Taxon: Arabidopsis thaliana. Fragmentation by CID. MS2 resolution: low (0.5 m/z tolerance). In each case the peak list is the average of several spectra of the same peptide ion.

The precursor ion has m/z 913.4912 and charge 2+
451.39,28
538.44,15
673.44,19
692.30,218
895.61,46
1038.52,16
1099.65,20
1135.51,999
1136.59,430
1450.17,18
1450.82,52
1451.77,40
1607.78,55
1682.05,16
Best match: [iTRAQ8plex]-AAEDPAPASSSSK[iTRAQ8plex] - 0.90
Elemental formula: C63[13C]14H128N20[15N]2O28
Calculated mass: 1824.9679 Da
Backbone bonds with an ion: 4 of 12
From protein: Photosystem I reaction center subunit IV A, chloroplastic (PSAE1, Q9S831)
Position in protein: 45-57
Taxon: Arabidopsis thaliana
Order taken from the database: A2-D4, P5-S11
Assigned peaks: y1 451.39, y2 538.44, b4-H2O 673.44, y9 1135.51, y9 13C 1136.59, y12 1450.82, y12 13C 1451.77